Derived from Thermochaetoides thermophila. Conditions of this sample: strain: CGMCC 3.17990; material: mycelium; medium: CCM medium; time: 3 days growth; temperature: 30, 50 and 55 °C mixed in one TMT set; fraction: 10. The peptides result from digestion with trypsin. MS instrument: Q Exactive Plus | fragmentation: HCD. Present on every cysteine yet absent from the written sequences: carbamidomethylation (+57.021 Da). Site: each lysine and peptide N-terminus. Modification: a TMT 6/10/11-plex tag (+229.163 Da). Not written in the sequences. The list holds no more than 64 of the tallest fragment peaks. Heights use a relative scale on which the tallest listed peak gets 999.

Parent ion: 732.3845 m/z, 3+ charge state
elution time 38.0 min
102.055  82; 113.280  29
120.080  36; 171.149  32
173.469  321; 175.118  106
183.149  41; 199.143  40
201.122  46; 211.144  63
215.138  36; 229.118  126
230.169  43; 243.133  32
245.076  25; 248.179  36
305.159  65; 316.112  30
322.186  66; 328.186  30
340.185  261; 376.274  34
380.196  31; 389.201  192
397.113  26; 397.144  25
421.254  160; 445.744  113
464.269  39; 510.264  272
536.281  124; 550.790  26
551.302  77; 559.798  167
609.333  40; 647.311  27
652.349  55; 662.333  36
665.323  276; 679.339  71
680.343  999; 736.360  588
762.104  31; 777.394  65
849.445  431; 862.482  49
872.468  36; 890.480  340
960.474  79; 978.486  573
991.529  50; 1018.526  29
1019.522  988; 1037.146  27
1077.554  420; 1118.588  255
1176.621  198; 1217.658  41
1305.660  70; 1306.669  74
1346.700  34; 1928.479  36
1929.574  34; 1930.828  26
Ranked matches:
1. SFSEPLEVVELAEDVFR | near certain, 99%
Modifications: only the fixed ones
Bonds covered: 15 of 16
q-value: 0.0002
Protein match: F-box domain-containing protein (CTHT_0006740, G0RYH8)
Protein positions: 596-612
Organism: Chaetomium thermophilum
Stretches of unproven order: S1-F2
What each peak is:
- 680.343: b(4)+
- 1019.522: b(7)+
- 736.360: y(6)+
- 978.486: y(8)+
- 849.445: y(7)+
- 1077.554: y(9)+
- 890.480: b(6)+
- 665.323: y(5)+
- 340.185: internal EPL
- 1118.588: b(8)+
- 1176.621: y(10)+
- 421.254: y(3)+
- 229.118: internal EV
- 536.281: y(4)+
- 175.118: y(1)+
- 102.055: Imm-E
- 960.474: y(8)-H2O+
- 551.302: b(3)+
- 1306.669: y(11)+ isotope
- 1305.660: y(11)+
- 322.186: y(2)+
- 305.159: y(2)-NH3+
- 777.394: b(5)+
- 211.144: internal PL
- 652.349: a(4)+
- 991.529: a(7)+
- 862.482: a(6)+
- 201.122: internal EV-CO
- 230.169: tag ion
- 183.149: internal PL-CO
- 1217.658: b(9)+
- 199.143: internal VV
- 464.269: b(2)+
- 662.333: b(4)-H2O+
- 215.138: internal LE-CO
- 872.468: b(6)-H2O+
- 120.080: Imm-F
- 1346.700: b(10)+
- 243.133: internal LE
- 171.149: internal VV-CO
- 328.186: internal EVV
- 316.112: internal AED
- 647.311: y(5)-H2O+
- 245.076: internal ED